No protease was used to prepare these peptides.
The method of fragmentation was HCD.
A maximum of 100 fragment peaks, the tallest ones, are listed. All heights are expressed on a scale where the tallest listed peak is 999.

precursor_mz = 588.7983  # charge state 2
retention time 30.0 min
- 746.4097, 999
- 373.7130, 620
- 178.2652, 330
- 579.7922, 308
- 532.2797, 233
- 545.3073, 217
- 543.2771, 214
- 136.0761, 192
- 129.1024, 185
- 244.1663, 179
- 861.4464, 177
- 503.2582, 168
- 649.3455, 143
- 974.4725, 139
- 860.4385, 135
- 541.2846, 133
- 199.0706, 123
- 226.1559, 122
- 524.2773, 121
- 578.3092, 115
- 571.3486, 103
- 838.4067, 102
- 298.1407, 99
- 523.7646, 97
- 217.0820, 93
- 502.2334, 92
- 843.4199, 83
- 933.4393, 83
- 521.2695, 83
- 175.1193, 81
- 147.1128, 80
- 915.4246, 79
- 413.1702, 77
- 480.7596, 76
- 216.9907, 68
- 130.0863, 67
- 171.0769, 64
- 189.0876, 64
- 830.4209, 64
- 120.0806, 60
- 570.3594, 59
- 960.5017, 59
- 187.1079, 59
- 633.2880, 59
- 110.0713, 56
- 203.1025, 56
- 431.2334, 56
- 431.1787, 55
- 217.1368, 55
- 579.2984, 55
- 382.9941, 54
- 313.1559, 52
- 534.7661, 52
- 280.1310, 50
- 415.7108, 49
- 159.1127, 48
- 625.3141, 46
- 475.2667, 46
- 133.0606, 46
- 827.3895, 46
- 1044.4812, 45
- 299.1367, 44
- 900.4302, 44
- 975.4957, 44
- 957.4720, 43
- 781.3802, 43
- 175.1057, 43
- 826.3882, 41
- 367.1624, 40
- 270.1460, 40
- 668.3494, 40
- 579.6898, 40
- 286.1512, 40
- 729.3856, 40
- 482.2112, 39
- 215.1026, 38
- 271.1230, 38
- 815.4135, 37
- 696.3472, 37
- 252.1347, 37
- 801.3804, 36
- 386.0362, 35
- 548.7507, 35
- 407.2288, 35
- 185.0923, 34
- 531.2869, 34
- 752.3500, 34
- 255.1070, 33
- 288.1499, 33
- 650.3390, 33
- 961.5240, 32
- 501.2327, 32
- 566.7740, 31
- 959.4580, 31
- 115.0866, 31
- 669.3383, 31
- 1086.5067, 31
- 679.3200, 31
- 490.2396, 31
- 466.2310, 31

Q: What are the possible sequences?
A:
1. ESVDPKNYPK - 99%

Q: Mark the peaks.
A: 147.1128 [y(1)], 244.1663 [y(2)], 407.2288 [y(3)], 521.2695 [y(4)], 746.4097 [y(6)], 373.7130 [y(6)++], 861.4464 [y(7)], 431.2334 [y(7)++], 960.5017 [y(8)], 480.7596 [y(8)++], 524.2773 [y(9)++], 217.0820 [b(2)], 431.1787 [b(4)], 933.4393 [b(8)], 129.1024 [y(1)-H2O], 130.0863 [y(1)-NH3], 226.1559 [y(2)-H2O], 503.2582 [y(4)-H2O], 729.3856 [y(6)-NH3], 843.4199 [y(7)-H2O], 199.0706 [b(2)-H2O], 298.1407 [b(3)-H2O], 413.1702 [b(4)-H2O], 752.3500 [b(7)-H2O], 915.4246 [b(8)-H2O], 189.0876 [a(2)], 288.1499 [a(3)], 579.7922 [p-H2O++], 159.1127 [int(SV-CO)], 187.1079 [int(SV)], 215.1026 [int(VD)], 136.0761 [imm(Y)]